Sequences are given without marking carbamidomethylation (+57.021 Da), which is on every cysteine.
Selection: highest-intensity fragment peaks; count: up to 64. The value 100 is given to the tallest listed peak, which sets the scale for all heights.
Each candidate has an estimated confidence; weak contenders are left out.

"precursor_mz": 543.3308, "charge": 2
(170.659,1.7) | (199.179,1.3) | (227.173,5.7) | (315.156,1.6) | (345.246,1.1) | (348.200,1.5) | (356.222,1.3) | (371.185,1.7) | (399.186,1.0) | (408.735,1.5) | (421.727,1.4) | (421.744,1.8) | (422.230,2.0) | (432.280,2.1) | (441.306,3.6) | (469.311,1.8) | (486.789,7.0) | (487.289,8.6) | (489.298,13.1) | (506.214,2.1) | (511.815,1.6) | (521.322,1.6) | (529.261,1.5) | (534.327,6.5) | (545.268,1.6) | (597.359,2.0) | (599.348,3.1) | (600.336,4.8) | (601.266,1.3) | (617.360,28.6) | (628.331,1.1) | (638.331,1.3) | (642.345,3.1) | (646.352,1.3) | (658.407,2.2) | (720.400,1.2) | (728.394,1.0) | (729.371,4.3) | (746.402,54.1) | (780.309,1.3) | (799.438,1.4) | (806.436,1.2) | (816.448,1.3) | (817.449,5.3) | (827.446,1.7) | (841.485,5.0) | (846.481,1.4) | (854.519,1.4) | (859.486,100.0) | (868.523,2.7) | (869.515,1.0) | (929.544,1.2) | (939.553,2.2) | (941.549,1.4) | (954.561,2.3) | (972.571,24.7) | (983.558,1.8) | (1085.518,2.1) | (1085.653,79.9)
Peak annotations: 432.280 -> y3; 489.298 -> y4; 617.360 -> y5; 746.402 -> y6; 859.486 -> y7; 972.571 -> y8; 486.789 -> y8(2+); 227.173 -> b2; 597.359 -> b5; 939.553 -> b8; 600.336 -> y5-NH3; 728.394 -> y6-H2O; 729.371 -> y6-NH3; 954.561 -> y8-H2O; 199.179 -> a2; 534.327 -> parent-H2O(2+); 1085.653 -> parent; 529.261 -> int(EQGK[+86.0368]); 487.289 -> y8(2+) isotope
Proposed peptides:
* ILLEQGK[+86.0368]AK (prob. 0.90)
Share of listed intensity explained: 83% | Bonds covered: 7 of 8 | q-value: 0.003 | Peptide ends: one end was not made by the enzyme | Order not shown by the fragments: K7-A8

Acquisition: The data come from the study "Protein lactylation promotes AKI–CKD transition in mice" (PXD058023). Organism(s): Mus musculus. Conditions of this sample: material: kidney. Peptides were generated by digestion with trypsin. The instrument used was timsTOF Pro. Charge deconvolution was applied to those fragments whose charge was readable.